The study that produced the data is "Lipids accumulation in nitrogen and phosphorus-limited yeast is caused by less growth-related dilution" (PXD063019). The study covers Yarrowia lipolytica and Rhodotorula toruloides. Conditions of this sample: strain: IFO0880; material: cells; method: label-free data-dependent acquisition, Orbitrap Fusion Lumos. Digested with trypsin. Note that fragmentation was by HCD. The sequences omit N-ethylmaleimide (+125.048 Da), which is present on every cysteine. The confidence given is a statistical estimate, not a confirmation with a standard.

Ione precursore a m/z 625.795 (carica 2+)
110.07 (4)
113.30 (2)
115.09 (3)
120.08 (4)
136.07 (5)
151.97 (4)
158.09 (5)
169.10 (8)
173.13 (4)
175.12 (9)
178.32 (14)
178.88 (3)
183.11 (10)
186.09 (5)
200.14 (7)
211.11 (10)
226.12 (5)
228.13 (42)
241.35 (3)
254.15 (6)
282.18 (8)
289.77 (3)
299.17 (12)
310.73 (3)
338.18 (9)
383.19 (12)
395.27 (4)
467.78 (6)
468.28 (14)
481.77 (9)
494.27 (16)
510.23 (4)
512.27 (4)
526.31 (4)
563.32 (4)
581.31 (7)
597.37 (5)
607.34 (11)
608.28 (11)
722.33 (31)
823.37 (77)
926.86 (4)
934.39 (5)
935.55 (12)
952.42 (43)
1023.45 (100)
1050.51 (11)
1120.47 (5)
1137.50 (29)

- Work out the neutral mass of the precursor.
  1249.575 Da, where the mass equals 2 times (m/z − 1.00728).

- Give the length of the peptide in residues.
  A total of 10 residues.

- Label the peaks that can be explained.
  y1 +R 175.12
y2 +Y 338.18
y4 +GV 494.27
y5 +C 722.33
y6 +T 823.37
y7 +E 952.42
y8 +A 1023.45
y9 +N 1137.50
b2 +LN 228.13
b3 +A 299.17
y1-17 158.09
y9-17 1120.47
b2-17 211.11
a2 200.14
internal NA 186.09
Y immonium 136.07

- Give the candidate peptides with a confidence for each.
  LNAETCGVYR
Posterior probability: 99%

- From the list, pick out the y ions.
  y1, y2, y4, y5, y6, y7, y8 and y9.